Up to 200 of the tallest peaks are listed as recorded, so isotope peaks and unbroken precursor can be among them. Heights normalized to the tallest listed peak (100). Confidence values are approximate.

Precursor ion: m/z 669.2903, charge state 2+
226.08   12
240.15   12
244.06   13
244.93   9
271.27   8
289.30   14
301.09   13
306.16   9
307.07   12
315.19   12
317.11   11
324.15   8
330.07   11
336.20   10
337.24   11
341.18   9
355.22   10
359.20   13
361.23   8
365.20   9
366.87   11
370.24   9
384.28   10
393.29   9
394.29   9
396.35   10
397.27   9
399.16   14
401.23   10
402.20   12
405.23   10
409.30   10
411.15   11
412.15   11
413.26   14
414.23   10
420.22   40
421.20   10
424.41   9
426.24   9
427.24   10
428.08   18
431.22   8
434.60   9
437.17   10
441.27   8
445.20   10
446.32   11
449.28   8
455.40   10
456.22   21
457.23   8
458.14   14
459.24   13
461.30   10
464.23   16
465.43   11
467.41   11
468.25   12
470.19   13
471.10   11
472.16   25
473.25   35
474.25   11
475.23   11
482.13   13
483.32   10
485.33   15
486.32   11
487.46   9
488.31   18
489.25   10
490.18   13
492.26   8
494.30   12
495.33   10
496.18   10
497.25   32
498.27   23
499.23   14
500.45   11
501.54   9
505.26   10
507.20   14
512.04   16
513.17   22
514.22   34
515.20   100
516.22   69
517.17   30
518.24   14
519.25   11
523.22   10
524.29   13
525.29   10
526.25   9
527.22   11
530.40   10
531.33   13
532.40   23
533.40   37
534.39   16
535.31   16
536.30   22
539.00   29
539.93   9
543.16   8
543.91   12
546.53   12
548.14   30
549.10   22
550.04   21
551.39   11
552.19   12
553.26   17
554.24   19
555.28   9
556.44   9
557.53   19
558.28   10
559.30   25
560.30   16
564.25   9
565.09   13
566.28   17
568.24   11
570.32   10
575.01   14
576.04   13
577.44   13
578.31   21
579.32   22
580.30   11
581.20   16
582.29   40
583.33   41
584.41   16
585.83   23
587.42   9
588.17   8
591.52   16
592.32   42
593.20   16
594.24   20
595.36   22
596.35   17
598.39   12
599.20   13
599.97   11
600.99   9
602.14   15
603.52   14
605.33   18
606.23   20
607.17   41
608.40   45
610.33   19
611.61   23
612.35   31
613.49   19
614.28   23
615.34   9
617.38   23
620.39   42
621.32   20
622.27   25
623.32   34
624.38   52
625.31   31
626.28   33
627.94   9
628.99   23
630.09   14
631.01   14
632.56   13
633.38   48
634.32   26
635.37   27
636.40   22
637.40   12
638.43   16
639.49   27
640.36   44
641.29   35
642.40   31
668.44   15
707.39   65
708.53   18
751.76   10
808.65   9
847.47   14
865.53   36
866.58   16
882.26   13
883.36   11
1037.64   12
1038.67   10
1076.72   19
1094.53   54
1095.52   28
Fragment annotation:
* 289.30 = y2
* 420.22 = y3
* 533.40 = y4
* 620.39 = y5
* 707.39 = y6
* 865.53 = y8
* 1094.53 = y11
* 612.35 = y12^2
* 244.06 = b2
* 301.09 = b3
* 473.25 = b5
* 341.18 = b4-NH3
* 456.22 = b5-NH3
* 614.28 = b7-NH3
* 445.20 = a5
* 421.20 = y3 13C
* 457.23 = b5-NH3 13C
* 474.25 = b5 13C
* 534.39 = y4 13C
* 615.34 = b7-NH3 13C
* 621.32 = y5 13C
* 708.53 = y6 13C
* 866.58 = y8 13C
* 1095.52 = y11 13C
ID: NEGGDGTSSLMNR
ID confidence: 0.99
Lower-ranked matches: none found
PTMs: none
Bond coverage: 9 of 12
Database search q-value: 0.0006
Protein match: pyridoxal kinase (TCDM_01468, V5BPL8)
Residues: 265-277
Taxon: Trypanosoma cruzi
Observed mass: 1336.566 Da
Residues the ladder does not order: G4-D5, G6-T7, N12-R13

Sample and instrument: Origin (species): Trypanosoma cruzi Dm28c. Recorded for this sample: strain: Dm28c; genotype: wild type. Digestion of the proteins employed trypsin. Acquired on LTQ Orbitrap XL ETD. Expect fragment mass errors of up to 0.5 m/z.